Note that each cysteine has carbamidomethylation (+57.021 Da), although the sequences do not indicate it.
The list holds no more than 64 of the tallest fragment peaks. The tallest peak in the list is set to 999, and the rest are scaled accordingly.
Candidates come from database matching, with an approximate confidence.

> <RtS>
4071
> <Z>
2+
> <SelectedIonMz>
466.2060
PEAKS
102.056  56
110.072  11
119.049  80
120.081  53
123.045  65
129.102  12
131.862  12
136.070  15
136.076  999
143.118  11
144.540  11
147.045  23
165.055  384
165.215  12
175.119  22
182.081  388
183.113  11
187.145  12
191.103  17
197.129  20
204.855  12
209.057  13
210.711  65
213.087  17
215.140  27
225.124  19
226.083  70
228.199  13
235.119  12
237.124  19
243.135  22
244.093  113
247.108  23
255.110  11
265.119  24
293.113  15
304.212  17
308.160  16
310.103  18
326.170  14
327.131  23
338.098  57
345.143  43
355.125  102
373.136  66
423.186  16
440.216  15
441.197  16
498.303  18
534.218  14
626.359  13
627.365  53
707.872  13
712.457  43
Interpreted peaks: 102.056 -> a1, 136.076 -> imm Y, 182.081 -> y1, 187.145 -> int(LT-CO), 197.129 -> int(LT-H2O), 215.140 -> int(LT), 225.124 -> int(EL-H2O), 226.083 -> b2-H2O, 237.124 -> int(TY-CO), 243.135 -> int(EL), 244.093 -> b2, 247.108 -> int(TY-H2O), 265.119 -> int(TY), 345.143 -> y2, 355.125 -> b3-H2O, 373.136 -> b3
Top candidate: ENELTYY
Posterior probability: 0.80
Not ruled out: another sequence or form (0.20)
Observed mass: 930.397 Da

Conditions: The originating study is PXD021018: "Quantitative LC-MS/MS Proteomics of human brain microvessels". The sample was sourced from Homo sapiens. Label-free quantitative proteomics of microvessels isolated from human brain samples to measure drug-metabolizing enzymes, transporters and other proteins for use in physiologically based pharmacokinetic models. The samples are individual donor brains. Experimental condition: material: brain microvessels; extract: tryptic peptides (FASP). The protease used was trypsin. Mass spectrometer: Q Exactive HF. Fragmentation method: HCD.